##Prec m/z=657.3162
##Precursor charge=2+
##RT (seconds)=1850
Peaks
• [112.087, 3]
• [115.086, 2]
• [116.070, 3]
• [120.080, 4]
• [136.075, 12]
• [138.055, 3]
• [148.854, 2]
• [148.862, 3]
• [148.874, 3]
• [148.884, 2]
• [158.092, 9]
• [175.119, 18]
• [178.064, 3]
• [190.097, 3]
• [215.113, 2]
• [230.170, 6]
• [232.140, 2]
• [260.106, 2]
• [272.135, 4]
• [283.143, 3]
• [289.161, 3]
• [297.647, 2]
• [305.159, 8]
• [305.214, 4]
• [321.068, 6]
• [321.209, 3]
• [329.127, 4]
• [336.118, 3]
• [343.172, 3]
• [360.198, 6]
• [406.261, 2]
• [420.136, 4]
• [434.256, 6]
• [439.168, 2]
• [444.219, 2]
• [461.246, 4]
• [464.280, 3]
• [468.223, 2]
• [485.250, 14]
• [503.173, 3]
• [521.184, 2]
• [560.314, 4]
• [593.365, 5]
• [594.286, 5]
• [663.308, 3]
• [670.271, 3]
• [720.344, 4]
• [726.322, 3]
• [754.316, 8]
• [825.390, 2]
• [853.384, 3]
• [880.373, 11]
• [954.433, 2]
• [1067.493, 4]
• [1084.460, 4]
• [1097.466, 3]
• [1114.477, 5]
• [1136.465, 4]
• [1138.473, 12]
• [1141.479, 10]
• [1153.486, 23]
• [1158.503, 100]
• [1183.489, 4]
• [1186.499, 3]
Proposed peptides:
- [TMTpro]-EC[Carbamidomethyl]C[Carbamidomethyl]VTAGGR 99%
Chemical formula: C45[13C]7H89N15[15N]2O18S2
Precursor error: -0.8 ppm
Matched intensity: 29%
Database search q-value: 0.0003
From protein: U3 small nucleolar RNA-interacting protein 2 (Rrp9, Q91WM3)
Residues: 295-303
Protein's organism: Mus musculus
Neutral mass: 1312.618 Da
Ion assignments:
112.087	imm(R-NH3)
158.092	y1-NH3
175.119	y1
215.113	y2-NH3
232.140	y2
272.135	y3-NH3
289.161	y3
305.214	cleaved tag
343.172	y4-NH3
360.198	y4
406.261	a1
420.136	int. C[Carbamidomethyl]C[Carbamidomethyl]V
434.256	b1
444.219	y5-NH3
461.246	y5
521.184	int. C[Carbamidomethyl]C[Carbamidomethyl]VT
560.314	y6
594.286	b2
720.344	y7
726.322	a3
754.316	b3
825.390	a4
853.384	b4
880.373	y8
954.433	b5

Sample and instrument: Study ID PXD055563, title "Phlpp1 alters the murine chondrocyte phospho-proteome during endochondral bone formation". Sample origin: Mus musculus. Sample conditions: material: chondrocytes; extract: total protein (unenriched); fraction: 02. Proteolytic enzyme: trypsin. Which instrument? Orbitrap Fusion Lumos.